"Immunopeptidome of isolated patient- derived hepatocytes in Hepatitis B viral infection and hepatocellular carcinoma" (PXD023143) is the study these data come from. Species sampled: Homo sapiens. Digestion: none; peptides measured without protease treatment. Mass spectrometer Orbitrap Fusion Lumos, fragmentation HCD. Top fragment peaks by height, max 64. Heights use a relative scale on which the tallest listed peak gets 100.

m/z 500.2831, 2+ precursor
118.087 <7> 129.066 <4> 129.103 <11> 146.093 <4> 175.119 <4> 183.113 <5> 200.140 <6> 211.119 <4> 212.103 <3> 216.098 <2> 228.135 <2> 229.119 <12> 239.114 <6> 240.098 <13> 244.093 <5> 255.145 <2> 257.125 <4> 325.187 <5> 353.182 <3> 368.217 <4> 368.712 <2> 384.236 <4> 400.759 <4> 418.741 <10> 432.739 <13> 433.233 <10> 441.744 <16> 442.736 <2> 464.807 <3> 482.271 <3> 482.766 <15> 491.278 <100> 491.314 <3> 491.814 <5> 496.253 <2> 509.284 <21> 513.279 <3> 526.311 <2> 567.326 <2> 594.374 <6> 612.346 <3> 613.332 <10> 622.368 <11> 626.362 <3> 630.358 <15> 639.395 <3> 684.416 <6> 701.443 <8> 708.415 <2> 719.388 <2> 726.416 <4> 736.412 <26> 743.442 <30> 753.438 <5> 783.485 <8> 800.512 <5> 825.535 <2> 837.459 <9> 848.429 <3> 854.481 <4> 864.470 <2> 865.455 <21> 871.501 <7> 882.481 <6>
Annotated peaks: y(1)+ 118.087; internal IN-CO 200.140; internal NE-CO 216.098; internal IN 228.135; y(2)-H2O+ 229.119; b(2)-H2O+ 239.114; b(2)-NH3+ 240.098; internal NE 244.093; b(4)-NH3++ 255.145; b(2)+ 257.125; b(3)-NH3+ 353.182; b(6)-H2O++ 368.217; b(6)-NH3++ 368.712; internal RIN 384.236; b(7)-H2O++ 432.739; b(7)-NH3++ 433.233; b(7)++ 441.744; prec-H2O++ 491.278; b(4)-NH3+ 509.284; internal RINE 513.279; b(4)+ 526.311; y(5)-H2O+ 612.346; y(5)-NH3+ 613.332; b(5)-NH3+ 622.368; y(5)+ 630.358; b(5)+ 639.395; y(6)-NH3+ 726.416; b(6)-NH3+ 736.412; y(6)+ 743.442; b(6)+ 753.438; y(7)-NH3+ 854.481; b(7)-H2O+ 864.470; b(7)-NH3+ 865.455; y(7)+ 871.501; b(7)+ 882.481
Top hit: QQIRINEV, 0.99
Modifications: none; Monoisotopic mass: 998.5509 Da; Intensity explained: 73%; Backbone bonds with an ion: 7 of 7; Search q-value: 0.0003; Protein: Twinfilin-2 (TWF2, Q6IBS0); Residues: 155-162; Residues whose order the peaks leave open: none